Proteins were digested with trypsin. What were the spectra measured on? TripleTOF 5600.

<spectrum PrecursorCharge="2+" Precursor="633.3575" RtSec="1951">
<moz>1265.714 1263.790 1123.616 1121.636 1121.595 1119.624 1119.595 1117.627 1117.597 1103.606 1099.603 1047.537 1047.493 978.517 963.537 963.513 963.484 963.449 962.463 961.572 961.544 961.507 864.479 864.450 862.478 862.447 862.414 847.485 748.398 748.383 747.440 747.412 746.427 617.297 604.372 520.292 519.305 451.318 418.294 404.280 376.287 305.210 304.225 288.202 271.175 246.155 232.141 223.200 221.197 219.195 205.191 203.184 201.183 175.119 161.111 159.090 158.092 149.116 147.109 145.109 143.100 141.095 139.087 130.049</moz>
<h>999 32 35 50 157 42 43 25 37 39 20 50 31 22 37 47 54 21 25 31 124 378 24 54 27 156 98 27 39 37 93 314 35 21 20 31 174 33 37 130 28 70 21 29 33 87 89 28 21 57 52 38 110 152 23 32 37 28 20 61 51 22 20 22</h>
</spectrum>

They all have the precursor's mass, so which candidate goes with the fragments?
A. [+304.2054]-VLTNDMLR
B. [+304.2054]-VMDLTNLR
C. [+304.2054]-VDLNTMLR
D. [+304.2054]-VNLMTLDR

Option C, [+304.2054]-VDLNTMLR.

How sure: confident
Ions assigned:
- 1265.714: parent
- 961.507: b6-NH3
- 747.412: y6
- 519.305: b2
- 862.447: y7
- 175.119: y1
- 404.280: b1
- 305.210: tag ion
- 158.092: y1-NH3
- 746.427: b4
- 271.175: y2-NH3
- 520.292: y4
- 288.202: y2
- 376.287: a1
- 847.485: b5
- 978.517: b6
- 617.297: y5-NH3